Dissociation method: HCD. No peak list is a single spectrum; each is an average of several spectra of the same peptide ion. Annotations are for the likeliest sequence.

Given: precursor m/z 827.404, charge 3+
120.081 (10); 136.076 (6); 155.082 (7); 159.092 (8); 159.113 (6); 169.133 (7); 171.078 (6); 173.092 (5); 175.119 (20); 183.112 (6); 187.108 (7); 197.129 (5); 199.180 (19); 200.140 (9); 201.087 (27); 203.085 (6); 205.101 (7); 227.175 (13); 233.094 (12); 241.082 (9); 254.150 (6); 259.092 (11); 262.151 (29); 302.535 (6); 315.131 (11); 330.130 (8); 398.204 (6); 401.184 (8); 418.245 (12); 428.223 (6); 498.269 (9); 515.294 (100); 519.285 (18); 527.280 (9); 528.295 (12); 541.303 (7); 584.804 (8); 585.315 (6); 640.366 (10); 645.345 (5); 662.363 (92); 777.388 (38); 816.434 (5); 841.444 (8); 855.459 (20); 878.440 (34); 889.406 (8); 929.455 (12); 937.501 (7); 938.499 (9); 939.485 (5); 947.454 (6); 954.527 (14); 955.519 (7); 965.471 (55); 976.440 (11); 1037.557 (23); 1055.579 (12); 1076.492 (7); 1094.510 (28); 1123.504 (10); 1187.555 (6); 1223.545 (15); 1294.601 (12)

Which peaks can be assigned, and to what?
175.119,y1 +R
262.151,y2 +S
418.245,y4 +GV
515.294,y5 +P
662.363,y6 +F
777.388,y7 +D
878.440,y8 +T
965.471,y9 +S
1094.510,y10 +E
1223.545,y11 +E
1294.601,y12 +A
227.175,b2 +IL
541.303,b5 +GEQ
640.366,b6 +V
855.459,b9 +SGA
954.527,b10 +V
1055.579,b11 +T
498.269,y5-NH3
645.345,y6-NH3
947.454,y9-H2O
1076.492,y10-H2O
937.501,b10-NH3
1037.557,b11-H2O
199.180,a2
155.082,int PG
159.113,int VS-CO
173.092,int AE-CO
187.108,int VS
201.087,int AE
203.085,int MA
205.101,int TM-CO
233.094,int TM
241.082,int EE-H2O
254.150,int PGV
259.092,int EE
315.131,int GEQ
330.130,int AEE
120.081,immonium F
955.519,b10+i

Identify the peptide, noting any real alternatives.
1. ILGEQVSGAVTMAEESTDFPGVSR (prob. 0.99)

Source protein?
1,4-alpha-glucan branching enzyme GlgB (glgB, P07762), residues 445 to 468.

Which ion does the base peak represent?
The identity of the m/z 515.294 peak is y5: the last 5 residues (PGVSR), charge 1+.

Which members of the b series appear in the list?
b2, b5, b6, b9, b10 and b11.

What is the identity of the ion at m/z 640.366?
The peak at m/z 640.366 is b6: the first 6 residues (ILGEQV), charge 1+.